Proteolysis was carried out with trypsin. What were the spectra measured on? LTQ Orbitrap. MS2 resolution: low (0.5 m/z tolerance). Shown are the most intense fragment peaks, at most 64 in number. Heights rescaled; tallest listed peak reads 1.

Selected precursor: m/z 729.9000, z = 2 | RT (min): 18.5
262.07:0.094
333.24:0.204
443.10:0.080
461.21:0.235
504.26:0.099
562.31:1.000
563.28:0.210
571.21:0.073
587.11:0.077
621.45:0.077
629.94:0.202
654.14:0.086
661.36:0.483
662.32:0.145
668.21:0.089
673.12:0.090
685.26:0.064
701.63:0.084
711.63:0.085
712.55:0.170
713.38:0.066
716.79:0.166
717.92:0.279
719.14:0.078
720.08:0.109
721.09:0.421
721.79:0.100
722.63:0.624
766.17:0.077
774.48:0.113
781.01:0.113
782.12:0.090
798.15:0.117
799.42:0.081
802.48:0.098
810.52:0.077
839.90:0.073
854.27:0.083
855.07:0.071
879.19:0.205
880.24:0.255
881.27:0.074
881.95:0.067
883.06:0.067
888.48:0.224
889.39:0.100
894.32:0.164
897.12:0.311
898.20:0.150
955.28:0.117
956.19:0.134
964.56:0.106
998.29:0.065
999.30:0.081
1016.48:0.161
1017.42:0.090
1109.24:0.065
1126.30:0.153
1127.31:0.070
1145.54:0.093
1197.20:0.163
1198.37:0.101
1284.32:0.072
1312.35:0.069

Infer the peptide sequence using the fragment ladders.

The precursor at m/z 729.9000, charge 2+, has a neutral mass of 1457.785 Da.

y series, read from the C-terminus, starting from water plus a proton (19.018):
y2 262.07: +243.05 = a gap consistent with D + K/Q, or E + N, or G + W, or R + S
y3 333.24: +71.17 = A
y4 461.21: +127.97 = K/Q
y5 562.31: +101.10 = T
y6 661.36: +99.05 = V
y7 774.48: +113.12 = L/I
y8 888.48: +114.00 = N
y9 1016.48: +128.00 = K/Q
y10 1145.54: +129.06 = E
Last y ion to whole peptide (MH+): 313.25 = an unassigned stretch

Beginning at a proton (1.007), read the b ions from the N-terminus:
b? 571.21: +570.20 = an unassigned stretch
b? 685.26: +114.05 = N

Partial sequence: [313.25 Da]E(K/Q)NLVT(K/Q)A[243.05 Da]. Leu and Ile weigh the same, so both are written L.

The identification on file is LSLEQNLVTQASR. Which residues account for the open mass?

- LSL: calculated 313.200, observed 313.25
- SR: calculated 243.133, observed 243.05
Its calculated mass is 1457.784 Da, and the precursor gives 1457.785.

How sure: high, 99%
Ions assigned:
m/z 262.07: y(2)
m/z 333.24: y(3)
m/z 461.21: y(4)
m/z 562.31: y(5)
m/z 661.36: y(6)
m/z 774.48: y(7)
m/z 888.48: y(8)
m/z 1016.48: y(9)
m/z 1145.54: y(10)
m/z 629.94: y(11)^2
m/z 571.21: b(5)
m/z 685.26: b(6)
m/z 668.21: b(6)-NH3
m/z 721.09: precursor-H2O^2
m/z 563.28: y(5) isotope
m/z 662.32: y(6) isotope
m/z 889.39: y(8) isotope
m/z 1017.42: y(9) isotope